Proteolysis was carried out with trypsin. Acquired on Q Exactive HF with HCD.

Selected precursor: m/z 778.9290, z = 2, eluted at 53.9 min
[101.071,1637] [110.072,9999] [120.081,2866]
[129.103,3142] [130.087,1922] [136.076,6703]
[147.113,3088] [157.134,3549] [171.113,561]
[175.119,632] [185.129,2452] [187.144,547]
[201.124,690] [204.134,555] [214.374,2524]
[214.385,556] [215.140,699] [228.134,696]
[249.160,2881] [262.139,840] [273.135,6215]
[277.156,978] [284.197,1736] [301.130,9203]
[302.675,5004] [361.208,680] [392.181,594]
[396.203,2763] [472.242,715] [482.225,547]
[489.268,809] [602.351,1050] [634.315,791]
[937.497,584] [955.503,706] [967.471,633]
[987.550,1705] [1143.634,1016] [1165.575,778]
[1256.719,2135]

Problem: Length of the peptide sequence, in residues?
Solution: 14 amino acid residues.

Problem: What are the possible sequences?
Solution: HYLGVNATVLQVDK
Estimated probability: 99%
Competing matches: -

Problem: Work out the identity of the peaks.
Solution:
mz,ion
101.071,Q immonium
110.072,H immonium
129.103,y(1)-H2O
130.087,y(1)-NH3
136.076,Y immonium
147.113,y(1)
171.113,int LG
201.124,int TV
228.134,int QV
249.160,int YL-CO
262.139,y(2)
273.135,a(2)
277.156,int YL
301.130,b(2)
361.208,y(3)
396.203,b(3)-H2O
472.242,y(4)-NH3
489.268,y(4)
602.351,y(5)
937.497,b(9)-H2O
955.503,b(9)
987.550,y(9)
1143.634,y(11)
1256.719,y(12)

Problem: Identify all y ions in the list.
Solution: y1, y2, y3, y4, y5, y9, y11 and y12.

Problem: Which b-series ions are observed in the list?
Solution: b2 and b9.

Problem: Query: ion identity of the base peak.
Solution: m/z 110.072 is H immonium: the immonium ion of histidine.